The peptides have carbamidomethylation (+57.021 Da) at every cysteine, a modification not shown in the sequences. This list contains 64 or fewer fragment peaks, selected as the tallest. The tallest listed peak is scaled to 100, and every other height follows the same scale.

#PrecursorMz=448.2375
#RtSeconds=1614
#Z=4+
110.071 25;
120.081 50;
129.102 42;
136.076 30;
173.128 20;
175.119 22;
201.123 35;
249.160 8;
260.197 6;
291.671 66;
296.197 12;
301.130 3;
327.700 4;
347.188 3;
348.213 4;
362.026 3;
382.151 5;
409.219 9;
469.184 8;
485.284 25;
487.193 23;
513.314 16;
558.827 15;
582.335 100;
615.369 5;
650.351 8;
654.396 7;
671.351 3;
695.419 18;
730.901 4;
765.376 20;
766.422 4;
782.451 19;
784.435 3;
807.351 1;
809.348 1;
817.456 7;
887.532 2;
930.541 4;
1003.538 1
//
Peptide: HFDSPYLLYHEKIK
Probability correct: 90%
Monoisotopic mass: 1788.9199 Da
Bonds covered: 5 of 13
Protein match: Putative ATP-dependent RNA helicase DHX57 (DHX57, Q6P158)
Location: 1275-1288
Protein's organism: Homo sapiens
Order taken from the database: H1-S4, P5-L7, H10-K12, I13-K14
Peak labels: 260.197 -> y2, 654.396 -> y5, 327.700 -> y5^2, 817.456 -> y6, 930.541 -> y7, 487.193 -> b4, 129.102 -> y1-H2O, 513.314 -> y8-H2O^2, 382.151 -> b3-H2O, 469.184 -> b4-H2O, 650.351 -> internal PYLLY, 110.071 -> immonium H, 120.081 -> immonium F, 136.076 -> immonium Y

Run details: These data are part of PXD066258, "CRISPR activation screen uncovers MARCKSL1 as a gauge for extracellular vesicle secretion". Species of origin: Homo sapiens. The digest was prepared with trypsin. Fragmentation = HCD.